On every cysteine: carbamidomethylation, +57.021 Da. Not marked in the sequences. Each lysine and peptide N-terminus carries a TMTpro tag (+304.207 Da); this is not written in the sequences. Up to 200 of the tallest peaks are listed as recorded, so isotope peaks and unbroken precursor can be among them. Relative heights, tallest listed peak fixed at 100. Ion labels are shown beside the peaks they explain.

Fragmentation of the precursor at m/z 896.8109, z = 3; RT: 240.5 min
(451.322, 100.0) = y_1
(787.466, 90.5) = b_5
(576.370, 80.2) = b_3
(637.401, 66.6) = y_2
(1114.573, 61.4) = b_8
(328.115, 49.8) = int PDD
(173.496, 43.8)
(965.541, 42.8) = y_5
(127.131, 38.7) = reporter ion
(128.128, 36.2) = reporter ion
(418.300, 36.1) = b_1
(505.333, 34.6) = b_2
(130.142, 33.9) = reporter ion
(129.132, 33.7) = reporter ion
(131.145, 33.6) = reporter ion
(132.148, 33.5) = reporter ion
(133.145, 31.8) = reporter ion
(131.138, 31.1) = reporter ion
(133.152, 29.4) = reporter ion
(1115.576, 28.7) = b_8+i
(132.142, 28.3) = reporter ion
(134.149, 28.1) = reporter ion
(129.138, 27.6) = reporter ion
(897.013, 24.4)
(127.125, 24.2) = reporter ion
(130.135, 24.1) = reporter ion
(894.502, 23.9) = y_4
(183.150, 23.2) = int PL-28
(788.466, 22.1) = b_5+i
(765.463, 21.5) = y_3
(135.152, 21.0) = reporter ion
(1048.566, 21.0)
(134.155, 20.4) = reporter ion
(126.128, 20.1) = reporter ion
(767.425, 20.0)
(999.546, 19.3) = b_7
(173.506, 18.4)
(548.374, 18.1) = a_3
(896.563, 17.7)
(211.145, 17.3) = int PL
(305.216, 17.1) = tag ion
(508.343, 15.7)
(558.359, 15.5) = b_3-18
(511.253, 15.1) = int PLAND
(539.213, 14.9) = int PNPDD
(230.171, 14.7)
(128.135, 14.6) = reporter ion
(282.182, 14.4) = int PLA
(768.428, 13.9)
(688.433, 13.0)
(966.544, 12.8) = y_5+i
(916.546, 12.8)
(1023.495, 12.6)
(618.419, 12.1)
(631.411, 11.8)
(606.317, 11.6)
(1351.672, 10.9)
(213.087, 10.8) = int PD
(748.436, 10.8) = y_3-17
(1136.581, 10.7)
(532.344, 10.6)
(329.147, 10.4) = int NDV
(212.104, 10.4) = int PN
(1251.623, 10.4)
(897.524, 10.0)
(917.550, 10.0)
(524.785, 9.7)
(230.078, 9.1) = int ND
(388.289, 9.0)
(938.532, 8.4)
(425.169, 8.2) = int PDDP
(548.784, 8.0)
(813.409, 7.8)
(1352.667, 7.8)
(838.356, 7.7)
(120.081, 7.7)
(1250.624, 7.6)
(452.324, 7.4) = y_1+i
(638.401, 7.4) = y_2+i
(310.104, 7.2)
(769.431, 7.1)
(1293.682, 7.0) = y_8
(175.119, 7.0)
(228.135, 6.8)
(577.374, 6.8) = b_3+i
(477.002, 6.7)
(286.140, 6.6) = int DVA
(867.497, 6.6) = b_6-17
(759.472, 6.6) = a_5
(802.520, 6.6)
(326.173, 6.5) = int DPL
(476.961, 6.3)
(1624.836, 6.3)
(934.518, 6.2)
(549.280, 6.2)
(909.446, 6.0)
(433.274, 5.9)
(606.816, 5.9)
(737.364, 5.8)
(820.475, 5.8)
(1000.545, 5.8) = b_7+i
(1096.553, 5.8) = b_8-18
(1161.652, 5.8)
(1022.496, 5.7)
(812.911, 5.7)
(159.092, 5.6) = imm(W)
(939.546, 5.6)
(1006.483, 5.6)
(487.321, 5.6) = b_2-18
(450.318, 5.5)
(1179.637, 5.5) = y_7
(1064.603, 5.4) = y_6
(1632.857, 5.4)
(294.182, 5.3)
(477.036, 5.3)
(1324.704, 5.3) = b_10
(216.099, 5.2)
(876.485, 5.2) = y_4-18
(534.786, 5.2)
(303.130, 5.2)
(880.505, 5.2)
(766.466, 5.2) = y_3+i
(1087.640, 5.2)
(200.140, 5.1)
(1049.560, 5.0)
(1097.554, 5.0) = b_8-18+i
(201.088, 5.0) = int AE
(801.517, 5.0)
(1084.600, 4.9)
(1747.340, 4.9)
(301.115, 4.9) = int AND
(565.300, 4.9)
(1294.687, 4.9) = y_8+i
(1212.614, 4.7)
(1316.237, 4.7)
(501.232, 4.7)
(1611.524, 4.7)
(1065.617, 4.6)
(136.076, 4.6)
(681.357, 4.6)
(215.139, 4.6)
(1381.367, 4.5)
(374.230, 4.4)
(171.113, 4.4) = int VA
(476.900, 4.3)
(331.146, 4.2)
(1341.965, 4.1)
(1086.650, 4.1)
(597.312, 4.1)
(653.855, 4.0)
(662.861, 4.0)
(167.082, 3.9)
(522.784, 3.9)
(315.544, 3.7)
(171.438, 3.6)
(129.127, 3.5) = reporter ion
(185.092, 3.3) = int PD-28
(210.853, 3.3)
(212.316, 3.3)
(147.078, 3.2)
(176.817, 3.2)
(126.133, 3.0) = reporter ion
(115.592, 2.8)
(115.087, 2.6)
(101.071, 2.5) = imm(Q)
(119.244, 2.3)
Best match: LSAPNPDDPLANDVAEQWK
Match confidence: very strong, 99%
Formula: C107[13C]14H188N26[15N]4O38
Theoretical neutral mass: 2687.4052 Da
Share of listed intensity explained: 68%
Bond coverage: 15 of 18
Protein match: Ubiquitin-conjugating enzyme E2 N (Ube2n, P61089)
Residues: 112-130
Species: Mus musculus
Measured neutral mass: 2687.411 Da
Termini: one end was not made by the enzyme

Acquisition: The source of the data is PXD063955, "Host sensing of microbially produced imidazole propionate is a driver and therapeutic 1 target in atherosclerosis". Sampled organism(s): Mus musculus. The sample was digested using trypsin. Fragmentation was carried out by HCD, with Orbitrap Fusion as the instrument.